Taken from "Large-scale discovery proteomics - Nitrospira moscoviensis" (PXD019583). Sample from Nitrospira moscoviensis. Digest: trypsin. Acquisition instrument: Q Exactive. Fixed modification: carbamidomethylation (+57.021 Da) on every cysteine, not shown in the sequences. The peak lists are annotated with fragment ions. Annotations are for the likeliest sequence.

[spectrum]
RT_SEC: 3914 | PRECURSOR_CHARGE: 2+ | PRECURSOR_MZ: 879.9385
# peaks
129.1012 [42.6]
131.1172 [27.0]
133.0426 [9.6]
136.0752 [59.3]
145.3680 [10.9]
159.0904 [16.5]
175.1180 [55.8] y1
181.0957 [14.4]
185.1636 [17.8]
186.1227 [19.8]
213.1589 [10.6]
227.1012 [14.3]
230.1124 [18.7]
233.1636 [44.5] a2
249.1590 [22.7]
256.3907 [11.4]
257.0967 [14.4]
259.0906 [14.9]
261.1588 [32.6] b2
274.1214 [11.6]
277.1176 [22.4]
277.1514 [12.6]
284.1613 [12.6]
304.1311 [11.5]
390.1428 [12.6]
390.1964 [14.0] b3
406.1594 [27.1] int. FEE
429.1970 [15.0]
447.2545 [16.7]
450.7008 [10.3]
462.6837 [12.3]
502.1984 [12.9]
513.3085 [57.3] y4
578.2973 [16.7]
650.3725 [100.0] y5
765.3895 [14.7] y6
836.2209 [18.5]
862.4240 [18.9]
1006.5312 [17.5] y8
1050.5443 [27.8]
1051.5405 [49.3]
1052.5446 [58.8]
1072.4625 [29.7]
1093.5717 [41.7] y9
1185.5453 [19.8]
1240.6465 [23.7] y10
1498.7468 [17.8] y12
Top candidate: IFEEFSQIDHPIQR [firm]
Chemical formula: C80H119N21O24; Error: -6.4 ppm; Cleavages seen: 9 of 13; Protein match: histidine kinase (NITMOv2_2683, A0A0K2GDR0); Protein positions: 394-407; Neutral mass: 1757.862 Da; Order not fixed by the main ion series: I1-F2, Q7-I8, P11-Q13
Likely co-fragmented peptide: LCTQYCPEANTILYSDEMGKDK, 3+, precursor 879.39. Ions: 274.1214 (b2), 447.2545 (y4), 578.2973 (y5), 1072.4625 (y9), 1185.5453 (y10)